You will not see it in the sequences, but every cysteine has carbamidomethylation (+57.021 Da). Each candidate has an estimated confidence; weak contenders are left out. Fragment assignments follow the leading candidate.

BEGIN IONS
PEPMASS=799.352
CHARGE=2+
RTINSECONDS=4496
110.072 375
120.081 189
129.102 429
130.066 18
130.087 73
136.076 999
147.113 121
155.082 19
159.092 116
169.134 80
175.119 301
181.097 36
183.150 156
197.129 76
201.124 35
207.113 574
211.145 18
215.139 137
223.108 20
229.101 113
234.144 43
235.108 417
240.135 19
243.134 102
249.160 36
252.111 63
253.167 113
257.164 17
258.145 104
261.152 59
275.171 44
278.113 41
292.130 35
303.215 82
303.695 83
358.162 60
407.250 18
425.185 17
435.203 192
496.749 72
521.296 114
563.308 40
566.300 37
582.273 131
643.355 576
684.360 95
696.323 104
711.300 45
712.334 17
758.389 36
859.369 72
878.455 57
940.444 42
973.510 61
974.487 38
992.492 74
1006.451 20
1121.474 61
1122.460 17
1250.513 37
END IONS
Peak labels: y1 +K (147.113) | y2 +Q (275.171) | y3 +C (435.203) | y4 +F (582.273) | y5 +N (696.323) | y6 +Y (859.369) | y7 +F (1006.451) | y8 +D (1121.474) | y9 +E (1250.513) | b2 +AY (235.108) | y1-H2O (129.102) | y1-NH3 (130.087) | y2-NH3 (258.145) | a2 (207.113) | LE-CO internal (215.139) | LE internal (243.134) | YN internal (278.113) | LED internal (358.162) | FYN internal (425.185) | F immonium (120.081) | Y immonium (136.076)
Candidate sequences:
1) AYLEDFYNFCQK | near certain
Modified residues: only the fixed ones
Calculated mass: 1596.6919 Da
Intensity explained: 55%
Cleavages seen: 10 of 11
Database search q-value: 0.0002
Source protein: V-type proton ATPase subunit d2 (VHA-d2, Q9LHA4)
Position in protein: 188-199
Precursor neutral mass: 1596.689 Da

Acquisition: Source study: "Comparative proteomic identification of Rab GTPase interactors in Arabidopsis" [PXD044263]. The origin of the sample is Arabidopsis thaliana. Recorded for this sample: strain: Col-0; material: roots; treatment: naphthyl acetic acid; dose: 5 µM; time: 3 days after treatment (17 days growth); medium: 0.3x Murashige and Skoog, 1% sucrose, liquid; extract: anti-GFP co-immunoprecipitation of crosslinked microsomes. Cleaved with trypsin. MS instrument: Q Exactive.